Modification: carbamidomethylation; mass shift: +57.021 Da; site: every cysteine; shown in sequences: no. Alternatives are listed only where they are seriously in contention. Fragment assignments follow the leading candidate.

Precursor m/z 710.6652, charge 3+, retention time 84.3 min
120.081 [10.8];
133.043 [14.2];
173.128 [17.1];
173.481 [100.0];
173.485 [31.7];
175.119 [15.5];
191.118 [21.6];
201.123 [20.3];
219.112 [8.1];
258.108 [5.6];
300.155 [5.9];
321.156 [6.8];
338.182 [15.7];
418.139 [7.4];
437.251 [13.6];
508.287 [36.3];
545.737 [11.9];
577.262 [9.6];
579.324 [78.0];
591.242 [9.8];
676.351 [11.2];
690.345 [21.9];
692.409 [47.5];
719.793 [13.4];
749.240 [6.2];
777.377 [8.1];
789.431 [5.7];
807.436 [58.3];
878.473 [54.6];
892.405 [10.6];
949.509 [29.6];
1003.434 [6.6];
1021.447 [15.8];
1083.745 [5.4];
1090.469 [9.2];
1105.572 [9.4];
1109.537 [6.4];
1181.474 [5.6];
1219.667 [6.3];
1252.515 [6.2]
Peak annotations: y5 579.324, y7 807.436, y8 878.473, y6 692.409, y4 508.287, y9 949.509, b6 690.345, a2 191.118, int. IS 201.123, int. IS-CO 173.128, b9 1021.447, y2 338.182, y1 175.119, immonium C(cam) 133.043, y3 437.251, b13^2 719.793, immonium F 120.081, b8 892.405, b10^2 591.242, b5 577.262, b2 219.112, b7 777.377, int. CAAD 418.139, y2-NH3 321.156, b9-H2O 1003.434, y10 1109.537, b11 1252.515, int. ADI 300.155, y7-H2O 789.431, int. AAD 258.108, b10 1181.474
Sequence: AFDKDISDECAADIAAVYR
Confidence in the match: 0.99
Calculated monoisotopic mass: 2128.9735 Da; Precursor error: +0.1 ppm; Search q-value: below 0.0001

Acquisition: organism=Chlamydomonas reinhardtii. Recorded for this sample: material: soluble secretome of mating gametes; extract: SDS-PAGE gel slice, tryptic digest. Enzymatic digestion was performed using trypsin. Instrument: Orbitrap Fusion, HCD.